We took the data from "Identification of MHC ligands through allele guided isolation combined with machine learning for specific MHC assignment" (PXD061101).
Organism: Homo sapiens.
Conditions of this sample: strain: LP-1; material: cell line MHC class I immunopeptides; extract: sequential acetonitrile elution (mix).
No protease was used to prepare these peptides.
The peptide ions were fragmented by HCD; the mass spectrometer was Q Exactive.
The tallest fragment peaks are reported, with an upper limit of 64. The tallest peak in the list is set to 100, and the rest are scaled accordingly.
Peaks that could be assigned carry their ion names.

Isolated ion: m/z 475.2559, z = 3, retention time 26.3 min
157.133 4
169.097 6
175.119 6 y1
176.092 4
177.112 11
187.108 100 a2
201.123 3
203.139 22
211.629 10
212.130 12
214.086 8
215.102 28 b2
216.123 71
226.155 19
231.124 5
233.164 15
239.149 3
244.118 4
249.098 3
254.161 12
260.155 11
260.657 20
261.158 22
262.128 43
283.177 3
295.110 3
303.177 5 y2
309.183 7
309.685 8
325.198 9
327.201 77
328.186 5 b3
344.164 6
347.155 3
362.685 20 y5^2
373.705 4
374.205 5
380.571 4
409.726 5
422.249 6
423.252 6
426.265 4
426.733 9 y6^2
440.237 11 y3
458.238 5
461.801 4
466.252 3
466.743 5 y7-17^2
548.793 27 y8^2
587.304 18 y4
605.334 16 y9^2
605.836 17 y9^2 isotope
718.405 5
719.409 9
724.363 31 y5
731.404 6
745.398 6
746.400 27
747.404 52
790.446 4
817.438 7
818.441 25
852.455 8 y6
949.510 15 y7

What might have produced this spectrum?
- DVLFPKHFHQR	99%

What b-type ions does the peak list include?
b2 and b3.

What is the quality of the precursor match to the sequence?
-4.3 ppm, based on a calculated m/z of 475.2580.

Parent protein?
TPR and ankyrin repeat-containing protein 1 (TRANK1, O15050), residues 2226 to 2236.

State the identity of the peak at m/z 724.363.
The identity of the m/z 724.363 peak is y5: the last 5 residues (HFHQR), charge 1+.